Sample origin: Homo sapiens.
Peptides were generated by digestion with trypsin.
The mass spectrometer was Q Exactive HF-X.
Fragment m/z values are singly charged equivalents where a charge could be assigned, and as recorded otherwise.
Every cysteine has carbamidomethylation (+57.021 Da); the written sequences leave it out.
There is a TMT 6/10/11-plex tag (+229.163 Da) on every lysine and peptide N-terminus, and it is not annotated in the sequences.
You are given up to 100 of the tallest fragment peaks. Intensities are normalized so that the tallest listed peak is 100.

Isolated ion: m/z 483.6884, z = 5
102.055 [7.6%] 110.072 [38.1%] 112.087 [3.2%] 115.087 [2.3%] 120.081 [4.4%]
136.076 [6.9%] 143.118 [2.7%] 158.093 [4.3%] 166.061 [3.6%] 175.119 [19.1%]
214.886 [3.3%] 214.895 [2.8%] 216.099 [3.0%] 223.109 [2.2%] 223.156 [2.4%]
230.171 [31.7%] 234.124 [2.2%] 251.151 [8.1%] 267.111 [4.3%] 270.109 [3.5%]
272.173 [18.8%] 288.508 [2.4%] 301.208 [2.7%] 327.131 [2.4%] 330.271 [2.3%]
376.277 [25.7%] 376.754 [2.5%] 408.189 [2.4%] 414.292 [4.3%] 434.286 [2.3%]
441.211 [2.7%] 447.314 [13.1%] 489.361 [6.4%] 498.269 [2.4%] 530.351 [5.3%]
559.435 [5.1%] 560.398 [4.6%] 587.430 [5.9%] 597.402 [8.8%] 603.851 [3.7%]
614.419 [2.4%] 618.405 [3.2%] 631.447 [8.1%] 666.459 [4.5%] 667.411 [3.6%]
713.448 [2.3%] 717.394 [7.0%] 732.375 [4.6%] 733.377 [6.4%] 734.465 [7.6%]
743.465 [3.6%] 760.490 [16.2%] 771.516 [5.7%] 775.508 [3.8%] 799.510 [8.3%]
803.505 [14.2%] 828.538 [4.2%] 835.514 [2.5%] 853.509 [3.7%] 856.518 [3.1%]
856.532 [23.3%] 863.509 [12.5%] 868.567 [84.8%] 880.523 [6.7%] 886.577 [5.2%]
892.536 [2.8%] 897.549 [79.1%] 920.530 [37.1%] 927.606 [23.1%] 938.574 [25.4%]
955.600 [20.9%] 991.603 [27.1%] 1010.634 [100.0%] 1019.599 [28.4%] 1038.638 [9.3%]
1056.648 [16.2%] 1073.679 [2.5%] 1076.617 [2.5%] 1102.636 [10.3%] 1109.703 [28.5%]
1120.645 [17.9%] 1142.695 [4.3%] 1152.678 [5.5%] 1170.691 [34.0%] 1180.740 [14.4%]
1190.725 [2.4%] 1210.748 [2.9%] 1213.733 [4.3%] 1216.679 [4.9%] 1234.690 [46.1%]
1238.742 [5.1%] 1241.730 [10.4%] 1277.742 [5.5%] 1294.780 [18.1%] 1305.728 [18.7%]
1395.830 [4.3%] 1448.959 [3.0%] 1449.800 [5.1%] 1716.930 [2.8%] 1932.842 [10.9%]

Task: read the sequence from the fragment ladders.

Neutral precursor mass: 2413.406 Da, from m/z 483.6884 at charge 5+.

Beginning at water plus a proton (19.018), read the y ions from the C-terminus:
y1 175.119: +156.101 = R
y3 631.447: +456.328 = maybe K(+229.16) + V; order not shown
y4 760.490: +129.043 = E
y5 897.549: +137.059 = H
y6 1010.634: +113.085 = L/I
y7 1109.703: +99.069 = V
y8 1180.740: +71.037 = A
y9 1294.780: +114.040 = N
y10 1395.830: +101.050 = T
How far from the last y ion to MH+? 1018.58 = a gap of unknown composition

Reading the b ions from the N-terminus, with a proton (1.007) as the start:
b1 587.430: +586.423 = K(+229.16) with the terminal +229.16
b2 734.465: +147.035 = M(+15.99)
b3 863.509: +129.044 = E
b4 920.530: +57.021 = G
b5 1019.599: +99.069 = V
b6 1120.645: +101.046 = T
b7 1234.690: +114.045 = N
b8 1305.728: +71.038 = A

Combined: KM[Oxidation]EGVTNAVLHE[456.328 Da]R. These steps give only the mass of each gap. Mass does not tell L from I, so L stands for either.

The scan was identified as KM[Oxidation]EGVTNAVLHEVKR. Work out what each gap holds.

Gap 456.328 -> VK[TMT6plex] (456.326)
Total: 2413.408 Da calculated, 2413.406 Da from the precursor.

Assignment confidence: secure
Fragment assignments:
| m/z | ion |
|---|---|
| 102.055 | imm(E) |
| 110.072 | imm(H) |
| 112.087 | imm(R-NH3) |
| 158.093 | y1-NH3+ |
| 175.119 | y1+ |
| 216.099 | int(TN) |
| 223.156 | int(LH-CO) |
| 230.171 | whole tag |
| 251.151 | int(LH) |
| 267.111 | int(HE) |
| 559.435 | a1+ |
| 587.430 | b1+ |
| 614.419 | y3-NH3+ |
| 631.447 | y3+ |
| 734.465 | b2+ |
| 743.465 | y4-NH3+ |
| 760.490 | y4+ |
| 799.510 | b3-CH4SO+ |
| 835.514 | a3+ |
| 856.532 | b4-CH4SO+ |
| 863.509 | b3+ |
| 880.523 | y5-NH3+ |
| 892.536 | a4+ |
| 897.549 | y5+ |
| 920.530 | b4+ |
| 955.600 | b5-CH4SO+ |
| 991.603 | a5+ |
| 1010.634 | y6+ |
| 1019.599 | b5+ |
| 1056.648 | b6-CH4SO+ |
| 1102.636 | b6-H2O+ |
| 1109.703 | y7+ |
| 1120.645 | b6+ |
| 1170.691 | b7-CH4SO+ |
| 1180.740 | y8+ |
| 1216.679 | b7-H2O+ |
| 1234.690 | b7+ |
| 1241.730 | b8-CH4SO+ |
| 1294.780 | y9+ |
| 1305.728 | b8+ |
| 1395.830 | y10+ |